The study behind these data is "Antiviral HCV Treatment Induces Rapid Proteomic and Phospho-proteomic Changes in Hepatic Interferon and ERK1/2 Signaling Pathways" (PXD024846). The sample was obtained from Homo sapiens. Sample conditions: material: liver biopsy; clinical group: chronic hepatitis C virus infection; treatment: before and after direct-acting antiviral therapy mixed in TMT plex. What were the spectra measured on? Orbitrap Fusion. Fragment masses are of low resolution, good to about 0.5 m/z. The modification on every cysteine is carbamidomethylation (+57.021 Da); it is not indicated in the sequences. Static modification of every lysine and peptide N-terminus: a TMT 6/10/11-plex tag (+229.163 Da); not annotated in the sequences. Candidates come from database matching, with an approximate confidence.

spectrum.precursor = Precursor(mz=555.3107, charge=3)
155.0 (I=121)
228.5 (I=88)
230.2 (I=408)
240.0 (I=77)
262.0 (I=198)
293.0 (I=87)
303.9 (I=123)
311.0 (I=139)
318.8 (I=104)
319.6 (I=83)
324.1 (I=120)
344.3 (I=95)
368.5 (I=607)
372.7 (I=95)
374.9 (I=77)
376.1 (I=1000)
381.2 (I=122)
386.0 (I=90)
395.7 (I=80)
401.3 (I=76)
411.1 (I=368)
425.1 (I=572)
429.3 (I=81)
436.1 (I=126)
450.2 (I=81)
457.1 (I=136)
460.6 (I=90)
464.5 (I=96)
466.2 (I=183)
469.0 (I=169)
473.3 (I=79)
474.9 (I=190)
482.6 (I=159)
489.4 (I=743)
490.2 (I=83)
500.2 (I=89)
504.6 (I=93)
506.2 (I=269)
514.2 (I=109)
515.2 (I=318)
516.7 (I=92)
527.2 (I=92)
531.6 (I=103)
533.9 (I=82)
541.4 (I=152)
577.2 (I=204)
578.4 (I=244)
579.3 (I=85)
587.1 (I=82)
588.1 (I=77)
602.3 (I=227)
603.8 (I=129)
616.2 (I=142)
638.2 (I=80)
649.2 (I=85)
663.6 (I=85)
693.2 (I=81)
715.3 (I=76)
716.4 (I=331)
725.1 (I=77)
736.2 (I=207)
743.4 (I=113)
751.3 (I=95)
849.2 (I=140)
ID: S[+79.9663]HSDIVNLIK (confidence 0.80) or SHS[+79.9663]DIVNLIK (confidence 0.20)
The doubt is over which residue is modified.
From protein: Membrane-associated guanylate kinase, WW and PDZ domain-containing protein 1 (MAGI1, Q96QZ7) | Protein positions: 1071-1080
Explained peaks (top candidate): b3-H3PO4²⁺ 262.0; b3²⁺ 311.0; b4²⁺ 368.5; y1 376.1; b5²⁺ 425.1; b2-H3PO4 436.1; b6²⁺ 474.9; b7-H3PO4²⁺ 482.6; y2 489.4; y2 isotope 490.2; a2 506.2; b7²⁺ 531.6; y3 602.3; b4-H3PO4 638.2; y4 716.4; b4 736.2; b5-H3PO4 751.3; b5 849.2